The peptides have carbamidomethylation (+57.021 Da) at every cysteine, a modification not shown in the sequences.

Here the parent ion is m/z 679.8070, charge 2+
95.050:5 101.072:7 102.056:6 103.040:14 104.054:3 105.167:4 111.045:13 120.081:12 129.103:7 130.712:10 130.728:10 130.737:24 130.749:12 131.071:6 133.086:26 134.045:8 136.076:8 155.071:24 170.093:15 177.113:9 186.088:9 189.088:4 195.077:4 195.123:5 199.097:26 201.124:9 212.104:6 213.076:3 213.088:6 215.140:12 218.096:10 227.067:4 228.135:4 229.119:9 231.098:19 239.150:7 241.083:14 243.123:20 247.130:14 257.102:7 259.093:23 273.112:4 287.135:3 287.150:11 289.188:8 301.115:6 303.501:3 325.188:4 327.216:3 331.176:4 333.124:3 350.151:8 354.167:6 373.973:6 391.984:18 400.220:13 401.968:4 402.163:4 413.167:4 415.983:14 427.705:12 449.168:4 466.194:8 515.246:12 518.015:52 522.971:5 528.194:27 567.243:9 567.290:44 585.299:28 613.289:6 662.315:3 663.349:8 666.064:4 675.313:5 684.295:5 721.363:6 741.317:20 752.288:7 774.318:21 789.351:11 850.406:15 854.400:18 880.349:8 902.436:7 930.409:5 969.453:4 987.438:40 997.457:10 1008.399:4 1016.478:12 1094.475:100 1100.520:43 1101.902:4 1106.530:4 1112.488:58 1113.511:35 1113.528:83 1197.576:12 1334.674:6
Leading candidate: EELGRPGEEDLD
Confidence: 0.99
Modifications: none | Mass error: -0.2 ppm | Bond coverage: 7 of 11 | Protein: Zinc finger MYM-type protein 3 (ZMYM3, Q14202) | Residues: 1359-1370 | Organism: Homo sapiens | Neutral mass: 1357.599 Da
Fragment ions:
- 1094.475: b10-H2O+
- 1112.488: b10+
- 567.290: b5-H2O+
- 1100.520: y10+
- 987.438: y9+
- 585.299: b5+
- 528.194: int(PGEED)
- 259.093: b2+
- 774.318: y7+
- 231.098: a2+
- 850.406: b8-H2O+
- 241.083: b2-H2O+
- 247.130: y2+
- 997.457: b9+
- 229.119: y2-H2O+
- 134.045: y1+
- 613.289: b11++
- 102.056: a1+
- 721.363: b7-H2O+
- 354.167: b3-H2O+
- 930.409: y8+
- 413.167: int(PGEE)
- 327.216: int(LGR)

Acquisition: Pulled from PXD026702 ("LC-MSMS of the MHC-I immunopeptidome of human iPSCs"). The material is from Homo sapiens. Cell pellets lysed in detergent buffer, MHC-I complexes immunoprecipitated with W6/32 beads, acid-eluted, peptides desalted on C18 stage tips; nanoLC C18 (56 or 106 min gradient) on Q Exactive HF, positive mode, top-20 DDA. Measurement was carried out with no protease digestion. Acquired on Q Exactive HF.